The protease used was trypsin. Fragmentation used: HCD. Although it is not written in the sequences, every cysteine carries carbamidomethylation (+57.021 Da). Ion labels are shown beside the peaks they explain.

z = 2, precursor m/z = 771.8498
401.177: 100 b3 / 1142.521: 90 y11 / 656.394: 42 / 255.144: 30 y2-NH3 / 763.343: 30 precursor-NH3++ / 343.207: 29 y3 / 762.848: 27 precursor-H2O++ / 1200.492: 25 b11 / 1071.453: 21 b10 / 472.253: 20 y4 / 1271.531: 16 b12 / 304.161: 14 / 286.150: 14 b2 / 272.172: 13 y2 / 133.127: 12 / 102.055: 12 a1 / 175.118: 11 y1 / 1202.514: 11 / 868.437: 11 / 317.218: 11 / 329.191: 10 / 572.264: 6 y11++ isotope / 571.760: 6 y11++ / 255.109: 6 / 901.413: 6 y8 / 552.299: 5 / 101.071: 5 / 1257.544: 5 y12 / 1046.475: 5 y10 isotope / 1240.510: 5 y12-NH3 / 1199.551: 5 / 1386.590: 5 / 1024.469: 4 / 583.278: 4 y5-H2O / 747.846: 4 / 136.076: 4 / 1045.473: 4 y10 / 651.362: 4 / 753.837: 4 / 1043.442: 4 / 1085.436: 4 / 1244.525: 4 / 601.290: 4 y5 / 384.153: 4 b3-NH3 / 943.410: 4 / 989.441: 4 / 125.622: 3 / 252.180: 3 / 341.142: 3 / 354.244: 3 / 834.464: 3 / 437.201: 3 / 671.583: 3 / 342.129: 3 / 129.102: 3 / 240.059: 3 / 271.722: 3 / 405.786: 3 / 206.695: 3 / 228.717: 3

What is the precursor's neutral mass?
Neutral mass: 1541.685 Da; formula: (m/z − 1.00728) × 2.

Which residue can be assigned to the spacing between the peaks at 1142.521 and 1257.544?
The residue matching the gap of 115.023 is aspartate (D), residue mass 115.027.

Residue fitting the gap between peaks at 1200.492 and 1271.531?
Difference 71.039, in line with alanine (A) (residue mass 71.037).

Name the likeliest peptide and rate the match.
(ac)-SRDPGSGGWEEAPR
Confidence in the match: 99%

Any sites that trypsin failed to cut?
Yes, 1: after R2.